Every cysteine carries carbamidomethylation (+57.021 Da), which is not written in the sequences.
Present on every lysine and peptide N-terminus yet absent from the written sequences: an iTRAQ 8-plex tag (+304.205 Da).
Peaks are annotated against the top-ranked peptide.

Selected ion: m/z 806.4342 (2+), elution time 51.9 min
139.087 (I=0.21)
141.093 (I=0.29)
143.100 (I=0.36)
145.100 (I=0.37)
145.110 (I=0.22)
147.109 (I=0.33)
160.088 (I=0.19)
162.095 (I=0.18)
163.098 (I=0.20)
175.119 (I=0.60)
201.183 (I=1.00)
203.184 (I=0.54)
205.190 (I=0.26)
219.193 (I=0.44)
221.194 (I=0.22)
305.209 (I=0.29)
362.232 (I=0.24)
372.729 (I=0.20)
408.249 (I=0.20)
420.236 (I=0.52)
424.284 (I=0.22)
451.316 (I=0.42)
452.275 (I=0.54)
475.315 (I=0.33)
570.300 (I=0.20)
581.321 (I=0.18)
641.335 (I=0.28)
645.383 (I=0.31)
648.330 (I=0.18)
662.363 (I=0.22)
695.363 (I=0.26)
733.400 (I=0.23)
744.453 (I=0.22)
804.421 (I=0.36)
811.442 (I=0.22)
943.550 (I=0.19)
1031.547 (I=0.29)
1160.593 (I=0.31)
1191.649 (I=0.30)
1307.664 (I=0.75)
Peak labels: 175.119: y1+, 424.284: a1+, 452.275: b1+, 581.321: b2+, 648.330: y6+, 695.363: b3+, 804.421: y8+, 1031.547: y10+, 1160.593: y11+
Assignment: FENLGVSSLGER
Chance of being right: 0.99
Modified residues: only the fixed ones | Monoisotopic mass: 1610.8571 Da | Precursor mass error: -2.0 ppm | Explained intensity: 23% | Cleavages seen: 6 of 11 | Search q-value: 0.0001 | Protein match: Deoxynucleoside triphosphate triphosphohydrolase SAMHD1 (SAMHD1, Q9Y3Z3) | Residues: 86-97 | Species: Homo sapiens | Neutral mass: 1610.854 Da

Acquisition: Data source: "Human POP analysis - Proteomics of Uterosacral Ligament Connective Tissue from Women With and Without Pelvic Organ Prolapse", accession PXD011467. Sampled organism(s): Homo sapiens. Digestion protease: trypsin. Measured on Q Exactive.